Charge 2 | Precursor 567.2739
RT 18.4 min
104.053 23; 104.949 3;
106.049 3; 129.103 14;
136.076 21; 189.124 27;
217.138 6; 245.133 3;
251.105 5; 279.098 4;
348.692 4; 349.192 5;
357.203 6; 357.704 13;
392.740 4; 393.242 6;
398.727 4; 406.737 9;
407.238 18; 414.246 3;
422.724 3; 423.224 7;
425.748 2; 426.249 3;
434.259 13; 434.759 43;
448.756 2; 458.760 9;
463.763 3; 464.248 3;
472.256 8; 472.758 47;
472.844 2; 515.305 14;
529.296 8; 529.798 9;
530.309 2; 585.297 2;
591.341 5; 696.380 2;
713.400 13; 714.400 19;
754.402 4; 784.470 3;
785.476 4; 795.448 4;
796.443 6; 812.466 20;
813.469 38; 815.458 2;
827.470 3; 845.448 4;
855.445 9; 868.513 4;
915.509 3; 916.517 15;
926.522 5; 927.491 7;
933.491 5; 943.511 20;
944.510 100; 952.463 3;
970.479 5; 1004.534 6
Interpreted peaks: 129.10 (y1-H2O), 136.08 (immonium Y), 251.11 (a2), 279.10 (b2), 591.34 (y5), 754.40 (y6), 855.45 (y7), 952.46 (y8-H2O), 970.48 (y8)
Plausible peptides:
1) YDTYTTIEK [favoured]
Precursor neutral mass: 1132.533 Da

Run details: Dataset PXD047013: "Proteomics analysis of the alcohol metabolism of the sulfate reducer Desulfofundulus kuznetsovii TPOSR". The specimen is from Desulfofundulus sp. TPOSR. Recorded for this sample: strain: TPOSR (DSM 110707); genome: GCF_011393055.1; material: cells; treatment: lactate (20 mM) as electron donor; time: mid-exponential phase. The sample was digested using trypsin. Mass spectrometer: Orbitrap Exploris 480. Fragmentation method: HCD.